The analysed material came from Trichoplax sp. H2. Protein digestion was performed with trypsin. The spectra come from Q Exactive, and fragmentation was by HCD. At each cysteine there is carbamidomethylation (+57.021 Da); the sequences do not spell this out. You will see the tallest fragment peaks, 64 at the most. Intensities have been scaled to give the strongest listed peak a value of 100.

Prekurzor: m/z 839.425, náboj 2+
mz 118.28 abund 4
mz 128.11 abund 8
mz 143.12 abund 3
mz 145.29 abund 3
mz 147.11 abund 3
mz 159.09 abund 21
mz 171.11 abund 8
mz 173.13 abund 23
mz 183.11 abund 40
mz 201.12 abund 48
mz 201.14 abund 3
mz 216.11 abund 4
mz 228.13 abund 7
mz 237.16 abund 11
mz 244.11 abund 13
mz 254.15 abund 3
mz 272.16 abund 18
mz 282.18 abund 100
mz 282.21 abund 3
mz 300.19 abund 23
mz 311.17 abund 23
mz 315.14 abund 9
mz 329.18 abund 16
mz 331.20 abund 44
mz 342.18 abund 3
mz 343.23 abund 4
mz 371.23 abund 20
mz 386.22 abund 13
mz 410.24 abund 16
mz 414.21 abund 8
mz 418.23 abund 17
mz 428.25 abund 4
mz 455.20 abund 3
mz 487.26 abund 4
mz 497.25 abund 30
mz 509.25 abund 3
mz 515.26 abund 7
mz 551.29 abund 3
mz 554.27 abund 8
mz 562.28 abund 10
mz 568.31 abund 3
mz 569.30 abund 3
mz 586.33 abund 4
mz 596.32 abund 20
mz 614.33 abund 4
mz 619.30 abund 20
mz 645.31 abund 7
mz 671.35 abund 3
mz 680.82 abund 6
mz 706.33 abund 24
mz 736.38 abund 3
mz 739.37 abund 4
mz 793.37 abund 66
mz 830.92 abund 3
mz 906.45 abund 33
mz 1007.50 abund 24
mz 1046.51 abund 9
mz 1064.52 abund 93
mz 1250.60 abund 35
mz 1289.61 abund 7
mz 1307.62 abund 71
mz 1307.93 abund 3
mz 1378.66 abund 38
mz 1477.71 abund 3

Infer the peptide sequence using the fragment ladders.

For precursor m/z 839.425 and charge 2+: neutral mass 1676.835 Da.

y-ion series, C-terminus onward, starting at 19.018 (water plus a proton):
y1 147.11: +128.09 = K
y3 331.20: +184.09 = possibly P + S
y4 418.23: +87.03 = S
y6 562.28: +144.05 = possibly G + S
y7 619.30: +57.02 = G
y8 706.33: +87.03 = S
y9 793.37: +87.04 = S
y10 906.45: +113.08 = L/I
y11 1007.50: +101.05 = T
y12 1064.52: +57.02 = G
y13 1250.60: +186.08 = W
y14 1307.62: +57.02 = G
y15 1378.66: +71.04 = A
y16 1477.71: +99.05 = V
End of the y ladder to MH+: 200.13 = possibly L/I + S, or T + V

b series, read from the N-terminus, beginning at a proton (1.007):
b2 201.12: +200.11 = possibly L/I + S, or T + V
b3 300.19: +99.07 = V
b4 371.23: +71.04 = A
b5 428.25: +57.02 = G
b6 614.33: +186.08 = W
b7 671.35: +57.02 = G

These steps get as far as [200.11]VAGWGTLSSG[144.05]S[184.09]K, leaving the gaps open. L is written for L/I.

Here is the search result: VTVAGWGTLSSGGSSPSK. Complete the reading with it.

200.11: VT, 200.116 by calculation
144.05: GS, 144.053 by calculation
184.09: PS, 184.085 by calculation
Whole peptide: calculated 1676.837 Da, measured 1676.835.

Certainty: 0.99
Marked peaks:
* 143.12 = int VA-CO
* 147.11 = y1
* 159.09 = W immonium
* 171.11 = int VA
* 173.13 = a2
* 183.11 = b2-H2O
* 201.12 = b2
* 216.11 = int GW-CO
* 228.13 = int VAG
* 244.11 = int GW
* 254.15 = int TVA-H2O
* 272.16 = int TVA
* 282.18 = b3-H2O
* 300.19 = b3
* 315.14 = int AGW
* 329.18 = int TVAG
* 331.20 = y3
* 343.23 = a4
* 371.23 = b4
* 410.24 = b5-H2O
* 414.21 = int VAGW
* 418.23 = y4
* 428.25 = b5
* 562.28 = y6
* 586.33 = a6
* 596.32 = b6-H2O
* 614.33 = b6
* 619.30 = y7
* 645.31 = y14-H2O++
* 671.35 = b7
* 706.33 = y8
* 739.37 = y16++
* 793.37 = y9
* 906.45 = y10
* 1007.50 = y11
* 1046.51 = y12-H2O
* 1064.52 = y12
* 1250.60 = y13
* 1289.61 = y14-H2O
* 1307.62 = y14
* 1378.66 = y15
* 1477.71 = y16